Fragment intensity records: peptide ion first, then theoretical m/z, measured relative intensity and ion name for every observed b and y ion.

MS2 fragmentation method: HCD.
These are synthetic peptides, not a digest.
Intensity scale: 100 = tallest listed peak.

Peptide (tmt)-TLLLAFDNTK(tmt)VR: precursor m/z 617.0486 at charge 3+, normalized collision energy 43
175.119 61 y1
274.187 7 y2
316.226 5 y3(2+)
331.218 52 b1
366.750 4 y4(2+)
423.772 95 y5(2+)
444.302 73 b2
481.285 5 y6(2+)
554.819 5 y7(2+)
557.386 100 b3
590.338 8 y8(2+)
631.445 4 y3
646.880 12 y9(2+)
670.470 52 b4
703.422 10 y10(2+)
732.493 2 y4
741.507 31 b5
759.964 8 y11(2+)
788.479 4 b10(2+)
838.013 6 b11(2+)
846.536 36 y5
888.576 4 b6
961.563 9 y6
1003.603 10 b7
1108.631 10 y7
1179.668 16 y8
1292.752 10 y9
1405.836 3 y10

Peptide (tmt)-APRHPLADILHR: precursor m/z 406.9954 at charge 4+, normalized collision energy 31
156.593 5 y2(2+)
175.119 27 y1
213.135 5 y3(2+)
231.145 1 b4(3+)
269.677 3 y4(2+)
277.684 6 b3(2+)
301.207 3 b1
312.178 31 y2
324.870 3 b7(3+)
327.190 2 y5(2+)
346.214 22 b4(2+)
363.212 13 b8(3+)
394.740 5 b5(2+)
425.262 29 y3
442.258 2 y11(3+)
451.282 9 b6(2+)
467.777 1 y8(2+)
484.288 3 b11(3+)
486.801 7 b7(2+)
536.307 3 y9(2+)
538.346 6 y4
544.314 100 b8(2+)
554.361 3 b3
600.856 9 b9(2+)
653.373 7 y5
657.398 1 b10(2+)
724.410 6 y6
837.494 1 y7

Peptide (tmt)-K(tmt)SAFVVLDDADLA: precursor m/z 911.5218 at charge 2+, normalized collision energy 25
203.139 1 y2
545.855 8 b6(2+)
587.428 1 b1
602.397 8 b7(2+)
659.910 16 b8(2+)
717.424 22 b9(2+)
732.341 1 y7
752.942 16 b10(2+)
810.456 100 b11(2+)
866.998 58 b12(2+)
892.566 1 b4
991.634 3 b5
1090.703 4 b6
1203.786 2 b7

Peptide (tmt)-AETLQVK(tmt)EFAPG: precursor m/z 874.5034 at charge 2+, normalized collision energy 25
173.092 3 y2
301.207 2 b1
430.250 5 b2
531.298 2 b3
614.887 5 b7(2+)
644.382 3 b4
679.408 11 b8(2+)
752.942 28 b9(2+)
772.440 2 b5
788.461 100 b10(2+)
836.987 1 b11(2+)
871.509 3 b6
877.498 3 y6
976.567 2 y7
1104.625 2 y8

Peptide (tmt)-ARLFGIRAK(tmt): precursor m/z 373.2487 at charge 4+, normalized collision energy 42
229.158 85 b2(2+)
285.700 10 b3(2+)
301.207 65 b1
302.211 10 y3(2+)
345.229 34 y7(3+)
348.561 5 b7(3+)
358.753 8 y4(2+)
359.234 23 b4(2+)
372.240 3 b8(3+)
376.276 100 y1
387.263 61 y5(2+)
387.745 79 b5(2+)
397.263 6 y8(3+)
444.287 19 b6(2+)
447.313 98 y2
457.308 18 b2
460.798 53 y6(2+)
517.340 29 y7(2+)
522.337 10 b7(2+)
557.856 5 b8(2+)
717.461 3 b4
774.482 11 b5

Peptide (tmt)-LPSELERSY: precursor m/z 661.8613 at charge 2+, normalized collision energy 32
182.081 3 y1
269.113 6 y2
343.254 54 b1
425.214 10 y3
440.307 1 b2
490.738 2 y8(2+)
527.339 2 b3
527.808 18 b7(2+)
656.382 23 b4
667.341 14 y5
769.466 12 b5
796.384 2 y6
883.416 4 y7
898.508 14 b6
980.468 100 y8

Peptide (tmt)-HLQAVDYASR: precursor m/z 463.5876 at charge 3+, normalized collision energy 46
175.119 20 y1
184.118 8 b1(2+)
240.660 2 b2(2+)
262.151 5 y2
304.690 12 b3(2+)
333.188 8 y3
367.229 100 b1
480.313 33 b2
496.251 28 y4
608.372 11 b3
611.278 12 y5
679.409 2 b4
710.347 3 y6
781.384 3 y7

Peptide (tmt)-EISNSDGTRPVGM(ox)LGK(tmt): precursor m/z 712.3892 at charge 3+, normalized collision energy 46
359.213 100 b1
376.276 18 y1
433.297 43 y2
472.297 35 b2
546.381 23 y3
559.329 24 b3
595.304 8 b9(2+)
673.372 18 b4
721.875 1 b12(2+)
760.404 9 b5
875.431 34 b6
932.452 10 b7
1033.500 6 b8
1442.744 2 b12
1759.885 2 b15

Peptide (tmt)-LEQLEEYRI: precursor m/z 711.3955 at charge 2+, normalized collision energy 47
132.102 3 y1
288.203 10 y2
343.254 55 b1
451.266 35 y3
472.297 80 b2
580.309 8 y4
600.355 100 b3
709.352 8 y5
713.440 29 b4
822.436 2 y6
842.482 27 b5
950.494 3 y7
971.525 10 b6
1079.537 7 y8

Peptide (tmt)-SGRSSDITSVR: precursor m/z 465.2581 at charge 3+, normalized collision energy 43
175.119 68 y1
265.666 16 b3(2+)
274.187 7 y2
309.182 2 b4(2+)
317.202 6 b1
352.698 5 b5(2+)
361.219 20 y3
374.224 30 b2
410.212 100 b6(2+)
462.267 48 y4
466.754 13 b7(2+)
517.277 12 b8(2+)
539.286 6 y10(2+)
560.793 16 b9(2+)
575.351 42 y5
610.328 5 b10(2+)
690.378 9 y6
777.410 9 y7
819.416 4 b6
864.442 11 y8

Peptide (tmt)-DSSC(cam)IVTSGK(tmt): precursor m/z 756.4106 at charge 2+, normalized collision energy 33
345.197 66 b1
376.276 39 y1
432.229 20 b2
433.297 43 y2
519.261 26 b3
520.329 57 y3
621.377 100 y4
679.292 63 b4
720.445 76 y5
792.376 87 b5
833.529 26 y6
891.444 79 b6
992.492 37 b7
993.560 28 y7
1079.524 13 b8
1080.592 30 y8
1136.546 20 b9
1167.624 47 y9